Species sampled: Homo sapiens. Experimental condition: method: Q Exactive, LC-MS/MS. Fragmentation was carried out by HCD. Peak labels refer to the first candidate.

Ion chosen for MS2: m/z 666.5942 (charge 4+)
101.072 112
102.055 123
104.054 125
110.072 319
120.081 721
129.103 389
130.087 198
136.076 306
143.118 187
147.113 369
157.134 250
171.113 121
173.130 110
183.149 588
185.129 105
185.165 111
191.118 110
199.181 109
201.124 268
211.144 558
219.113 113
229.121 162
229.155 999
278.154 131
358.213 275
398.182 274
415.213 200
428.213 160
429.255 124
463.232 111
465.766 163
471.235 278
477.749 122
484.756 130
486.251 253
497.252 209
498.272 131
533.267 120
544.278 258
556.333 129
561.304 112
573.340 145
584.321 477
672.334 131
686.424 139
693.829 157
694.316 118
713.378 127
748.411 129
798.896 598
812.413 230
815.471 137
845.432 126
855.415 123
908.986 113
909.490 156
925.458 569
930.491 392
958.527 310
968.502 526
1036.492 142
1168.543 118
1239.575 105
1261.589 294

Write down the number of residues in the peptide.
24 residues in total.

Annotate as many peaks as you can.
147.113 y1 +K
278.154 y2 +M
415.213 y3 +H
486.251 y4 +A
713.378 y6 +NI
925.458 y8 +PD
463.232 y8++
1168.543 y10 +DQ
1239.575 y11 +A
693.829 y12++ +F
798.896 y14++ +PL
471.235 b4
584.321 b5 +I
812.413 b7 +PM
968.502 b9 +VG
484.756 b9++
748.411 b14++
129.103 y1-H2O
130.087 y1-NH3
398.182 y3-NH3
1036.492 y9-NH3
143.118 int(GI-CO)
157.134 int(IA-CO)
171.113 int(GI)
183.149 int(IP-CO)
185.129 int(IA)
191.118 int(FA-CO)
211.144 int(IP)
219.113 int(FA)
358.213 int(PLF)
544.278 int(PLFAD)
672.334 int(PLFADQ)
101.072 imm(Q)
104.054 imm(M)
110.072 imm(H)
120.081 imm(F)
136.076 imm(Y)

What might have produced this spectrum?
* IYHGIPMVGVPLFADQPDNIAHMK (prob. 0.99)

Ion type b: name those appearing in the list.
b4, b5, b7, b9 and b14.

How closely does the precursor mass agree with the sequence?
The calculated m/z comes out at 666.5923, for an error of +2.9 ppm.

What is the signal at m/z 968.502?
Ion: b9. m/z: 968.502. Corresponds to the first 9 residues (IYHGIPMVG), charge 1+.

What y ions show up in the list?
y1, y2, y3, y4, y6, y8, y10, y11, y12 and y14.